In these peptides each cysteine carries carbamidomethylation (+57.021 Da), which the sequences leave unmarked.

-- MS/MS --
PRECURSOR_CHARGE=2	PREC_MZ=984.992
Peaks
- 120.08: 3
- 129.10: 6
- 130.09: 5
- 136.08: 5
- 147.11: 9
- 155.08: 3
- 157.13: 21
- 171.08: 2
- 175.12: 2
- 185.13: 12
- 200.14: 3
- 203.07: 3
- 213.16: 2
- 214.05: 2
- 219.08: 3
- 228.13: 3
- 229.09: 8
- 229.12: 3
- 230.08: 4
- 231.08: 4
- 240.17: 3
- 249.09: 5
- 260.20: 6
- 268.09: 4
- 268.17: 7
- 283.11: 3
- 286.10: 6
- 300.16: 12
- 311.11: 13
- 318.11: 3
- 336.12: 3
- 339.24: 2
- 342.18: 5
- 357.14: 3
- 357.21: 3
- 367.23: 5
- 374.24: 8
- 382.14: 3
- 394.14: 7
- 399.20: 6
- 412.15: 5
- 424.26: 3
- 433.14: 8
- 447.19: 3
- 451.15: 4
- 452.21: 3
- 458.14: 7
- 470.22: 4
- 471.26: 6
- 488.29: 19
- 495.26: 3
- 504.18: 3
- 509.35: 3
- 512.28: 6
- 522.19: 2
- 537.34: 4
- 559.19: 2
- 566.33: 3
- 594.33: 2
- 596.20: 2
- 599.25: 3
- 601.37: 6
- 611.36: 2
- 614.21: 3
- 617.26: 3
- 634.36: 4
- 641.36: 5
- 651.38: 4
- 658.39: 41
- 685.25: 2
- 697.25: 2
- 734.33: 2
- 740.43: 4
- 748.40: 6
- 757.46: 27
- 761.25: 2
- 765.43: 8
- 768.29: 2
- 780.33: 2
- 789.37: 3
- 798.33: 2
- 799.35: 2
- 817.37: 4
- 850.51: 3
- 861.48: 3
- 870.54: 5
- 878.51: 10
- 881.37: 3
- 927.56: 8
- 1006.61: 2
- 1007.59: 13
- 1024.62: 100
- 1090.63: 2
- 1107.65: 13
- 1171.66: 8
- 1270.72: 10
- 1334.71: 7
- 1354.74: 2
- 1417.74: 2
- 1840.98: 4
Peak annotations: 147.11 y1 +K, 260.20 y2 +I, 374.24 y3 +N, 488.29 y4 +N, 601.37 y5 +L, 658.39 y6 +G, 757.46 y7 +V, 870.54 y8 +I, 927.56 y9 +G, 1024.62 y10 +P, 1171.66 y11 +M[Oxidation], 1334.71 y12 +Y, 185.13 b2 +AI, 300.16 b3 +D, 129.10 y1-H2O, 130.09 y1-NH3, 357.21 y3-NH3, 471.26 y4-NH3, 641.36 y6-NH3, 740.43 y7-NH3, 1007.59 y10-NH3, 1107.65 y11-CH4SO, 1270.72 y12-CH4SO, 470.22 b5-H2O, 617.26 b6-H2O, 734.33 b7-CH4SO, 780.33 b7-H2O, 881.37 b8-CH4SO, 157.13 a2, 155.08 int. PG, 200.14 int. LN-CO, 203.07 int. DS, 213.16 int. IV, 228.13 int. LN, 229.09 int. NN, 229.12 int. ID, 231.08 int. TM[Oxidation]-H2O, 249.09 int. TM[Oxidation], 268.17 int. PGI, 283.11 int. M[Oxidation]Y-CO, 311.11 int. M[Oxidation]Y, 318.11 int. STM[Oxidation]-H2O, 336.12 int. STM[Oxidation], 342.18 int. LNN, 367.23 int. PGIV, 394.14 int. TM[Oxidation]Y-H2O, 399.20 int. GLNN, 412.15 int. TM[Oxidation]Y, 424.26 int. PGIVG, 451.15 int. DSTM[Oxidation], 458.14 int. M[Oxidation]YM[Oxidation], 537.34 int. PGIVGL, 559.19 int. TM[Oxidation]YM[Oxidation], 136.08 imm Y
Peptide matches:
* AIDSTM[Oxidation]YM[Oxidation]PGIVGLNNIK: almost certain
Mods: oxidation on M6 and oxidation on M8 | Formula: C85H141N21O28S2 | Intensity explained: 76% | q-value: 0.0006 | Observed mass: 1967.969 Da

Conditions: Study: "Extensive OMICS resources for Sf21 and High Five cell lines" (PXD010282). Species listed for the study: Spodoptera frugiperda and Trichoplusia ni. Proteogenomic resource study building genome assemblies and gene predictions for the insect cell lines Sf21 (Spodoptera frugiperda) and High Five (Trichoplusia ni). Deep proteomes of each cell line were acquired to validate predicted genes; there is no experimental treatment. The sample: strain: Sf21; material: cells; extract: tryptic peptides, high pH reversed-phase prefractionated; method: MaxQuant Andromeda peak list, HCD FTMS. The protease used was trypsin. Processing: isotope clusters collapsed and converted to charge 1; other peaks left as measured.